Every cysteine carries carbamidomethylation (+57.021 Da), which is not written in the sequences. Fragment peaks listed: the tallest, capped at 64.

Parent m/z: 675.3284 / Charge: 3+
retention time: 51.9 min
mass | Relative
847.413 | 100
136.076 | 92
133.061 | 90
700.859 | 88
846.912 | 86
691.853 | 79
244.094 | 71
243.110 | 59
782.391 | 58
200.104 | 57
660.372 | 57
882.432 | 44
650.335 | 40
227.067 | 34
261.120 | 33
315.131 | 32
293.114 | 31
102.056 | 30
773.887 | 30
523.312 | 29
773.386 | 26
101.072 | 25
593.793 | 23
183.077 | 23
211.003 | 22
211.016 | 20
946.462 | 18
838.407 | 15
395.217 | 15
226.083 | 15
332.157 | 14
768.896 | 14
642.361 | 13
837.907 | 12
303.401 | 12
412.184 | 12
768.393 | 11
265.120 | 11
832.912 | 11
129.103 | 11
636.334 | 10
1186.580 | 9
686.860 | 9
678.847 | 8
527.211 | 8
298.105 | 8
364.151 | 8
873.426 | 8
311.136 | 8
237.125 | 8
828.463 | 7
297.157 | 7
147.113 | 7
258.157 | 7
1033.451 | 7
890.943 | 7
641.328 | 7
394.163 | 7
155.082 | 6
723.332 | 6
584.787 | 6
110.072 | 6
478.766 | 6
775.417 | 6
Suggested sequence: RTHKHPAQDDLTYEAQN (99%)
Chemical formula: C85H130N28O30
Precursor mass error: +6.2 ppm
Backbone bonds with an ion: 13 of 16
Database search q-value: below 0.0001
Source protein: Troponin C-akin-1 protein (Tina-1, Q9W0Y1)
Protein's organism: Drosophila melanogaster
Residues the ladder does not order: R1-T2, P6-A7
Fragment assignments: 101.07 Q immonium, 102.06 E immonium, 110.07 H immonium, 133.06 y_1, 136.08 Y immonium, 200.10 internal AQ, 237.13 internal TY-CO, 243.11 y_2-H2O, 244.09 y_2-NH3, 258.16 b_2, 261.12 y_2, 265.12 internal TY, 293.11 internal YE, 297.16 internal PAQ, 315.13 y_3-NH3, 332.16 y_3, 364.15 internal YEA, 394.16 internal TYE, 395.22 b_3, 412.18 internal PAQD, 478.77 b_8++, 523.31 b_4, 527.21 internal PAQDD, 584.79 b_10-H2O++, 593.79 b_10++, 641.33 b_11-H2O++, 642.36 b_5-H2O, 650.34 b_11++, 660.37 b_5, 691.85 b_12-H2O++, 700.86 b_12++, 773.39 b_13-H2O++, 773.89 b_13-H2O++ M+1, 782.39 b_13++, 828.46 b_7, 837.91 b_14-H2O++, 838.41 b_14-H2O++ M+1, 846.91 b_14++, 847.41 b_14++ M+1, 873.43 b_15-H2O++, 882.43 b_15++, 946.46 b_16++, 1186.58 b_10

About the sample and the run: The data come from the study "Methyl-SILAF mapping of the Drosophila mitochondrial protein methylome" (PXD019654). Species: Drosophila melanogaster. Enzymatic digestion was performed using trypsin. Tandem mass spectra were obtained by HCD.